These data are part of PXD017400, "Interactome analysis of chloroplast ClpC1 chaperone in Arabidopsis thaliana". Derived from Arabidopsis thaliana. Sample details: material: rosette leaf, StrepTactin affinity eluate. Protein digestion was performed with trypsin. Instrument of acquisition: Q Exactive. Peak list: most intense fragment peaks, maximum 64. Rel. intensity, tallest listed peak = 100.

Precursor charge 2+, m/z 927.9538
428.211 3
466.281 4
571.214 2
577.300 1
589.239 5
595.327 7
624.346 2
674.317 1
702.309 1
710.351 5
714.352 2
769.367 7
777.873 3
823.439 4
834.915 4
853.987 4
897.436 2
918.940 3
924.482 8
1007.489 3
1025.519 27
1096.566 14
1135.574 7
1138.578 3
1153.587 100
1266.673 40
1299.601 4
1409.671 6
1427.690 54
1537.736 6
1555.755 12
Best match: GELQ[Deamidated]C[Carbamidomethyl]IGATTLDEYRK
Probability correct: 40%
Lower-ranked matches: GELQ[Deamidated]C[Carbamidomethyl]IGATTIDEYRK (confidence 40%)
Measured neutral mass: 1853.893 Da
Peak labels (first sequence):
466.28  y3 +YRK
595.33  y4 +E
710.35  y5 +D
823.44  y6 +L
924.48  y7 +T
1025.52  y8 +T
1096.57  y9 +A
1153.59  y10 +G
577.30  y10^2
1266.67  y11 +I
1555.76  y13 +Q[Deamidated]C[Carbamidomethyl]
834.92  y14^2 +L
589.24  b5
702.31  b6 +I
1135.57  y10-H2O
1409.67  y12-NH3
1537.74  y13-H2O
769.37  y13-H2O^2
571.21  b5-H2O
674.32  a6
918.94  parent-H2O^2